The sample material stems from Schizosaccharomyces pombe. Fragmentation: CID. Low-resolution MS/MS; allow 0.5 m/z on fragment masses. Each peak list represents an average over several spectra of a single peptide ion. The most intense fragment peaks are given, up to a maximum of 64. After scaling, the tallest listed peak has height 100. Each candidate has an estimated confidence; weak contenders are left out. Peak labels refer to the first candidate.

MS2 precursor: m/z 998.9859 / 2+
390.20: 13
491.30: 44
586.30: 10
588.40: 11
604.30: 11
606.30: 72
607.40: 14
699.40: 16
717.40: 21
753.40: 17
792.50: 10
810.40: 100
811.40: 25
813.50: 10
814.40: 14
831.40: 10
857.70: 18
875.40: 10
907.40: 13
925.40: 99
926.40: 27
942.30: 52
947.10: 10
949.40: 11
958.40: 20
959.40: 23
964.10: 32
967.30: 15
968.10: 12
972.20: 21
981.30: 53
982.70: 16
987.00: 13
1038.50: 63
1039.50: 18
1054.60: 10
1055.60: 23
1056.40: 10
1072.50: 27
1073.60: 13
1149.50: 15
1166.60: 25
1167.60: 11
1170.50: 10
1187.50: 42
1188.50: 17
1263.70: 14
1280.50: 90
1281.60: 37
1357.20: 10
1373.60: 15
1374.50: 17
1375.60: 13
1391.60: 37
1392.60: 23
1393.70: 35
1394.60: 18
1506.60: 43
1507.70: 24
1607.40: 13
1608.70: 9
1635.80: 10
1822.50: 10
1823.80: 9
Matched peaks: 390.20 is y3, 491.30 is y4 or b4, 586.30 is b5-H2O, 604.30 is b5, 606.30 is y5, 607.40 is y5 M+1, 699.40 is b6-H2O, 717.40 is b6, 753.40 is y6, 810.40 is y7, 811.40 is y7 M+1, 813.50 is b7-H2O, 814.40 is b7-NH3, 831.40 is b7, 907.40 is y8-H2O, 925.40 is y8, 926.40 is y8 M+1, 959.40 is b8, 1038.50 is y9, 1039.50 is y9 M+1, 1054.60 is b9-H2O, 1055.60 is b9-NH3, 1056.40 is b9-NH3 M+1, 1072.50 is b9, 1073.60 is b9 M+1, 1149.50 is y10-NH3, 1166.60 is y10, 1167.60 is y10 M+1, 1170.50 is b10-NH3, 1187.50 is b10, 1188.50 is b10 M+1, 1280.50 is y11, 1281.60 is y11 M+1, 1373.60 is b12-H2O, 1391.60 is b12, 1392.60 is b12 M+1, 1393.70 is y12, 1394.60 is y12 M+1, 1506.60 is y13 or b13, 1635.80 is y14
Sequences that fit:
  TM(ox)LELLNQLDGFDTSQR (0.99)
Backbone bonds with an ion: 10 of 16; Source protein: 26S proteasome regulatory subunit 4 homolog (mts2, P36612); Protein positions: 314-330